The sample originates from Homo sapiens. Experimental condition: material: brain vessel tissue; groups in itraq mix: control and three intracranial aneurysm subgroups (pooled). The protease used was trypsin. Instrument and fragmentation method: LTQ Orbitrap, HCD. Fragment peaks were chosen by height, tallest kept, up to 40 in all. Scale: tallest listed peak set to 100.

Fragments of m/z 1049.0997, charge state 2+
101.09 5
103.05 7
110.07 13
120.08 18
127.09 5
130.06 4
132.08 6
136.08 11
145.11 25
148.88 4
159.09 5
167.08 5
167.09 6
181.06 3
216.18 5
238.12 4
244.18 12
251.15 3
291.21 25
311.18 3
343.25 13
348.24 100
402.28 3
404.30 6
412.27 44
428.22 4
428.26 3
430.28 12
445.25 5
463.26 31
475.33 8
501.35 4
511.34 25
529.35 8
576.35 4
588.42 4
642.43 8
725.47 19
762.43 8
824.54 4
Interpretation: (itraq4)-VVSVLTVLHQDWLN(deam)GK(itraq4) (very strong)
Modifications: an iTRAQ 4-plex tag on the N-terminus, deamidation on N14 and an iTRAQ 4-plex tag on K16 | Calculated monoisotopic mass: 2096.1874 Da | Bonds covered: 10 of 15 | Neutral mass: 2096.185 Da | Stretches of unproven order: T6-D11
Peaks accounted for: immonium H (110.07), tag ion (145.11), immonium W (159.09), a1 (216.18), b1 (244.18), int LH (251.15), y1 (291.21), b2 (343.25), y2 (348.24), a3 (402.28), b3-H2O (412.27), b3 (430.28), y3-H2O (445.25), y3 (463.26), a4 (501.35), b4-H2O (511.34), b4 (529.35), y4 (576.35), b5 (642.43), b6-H2O (725.47), y5 (762.43), b7-H2O (824.54)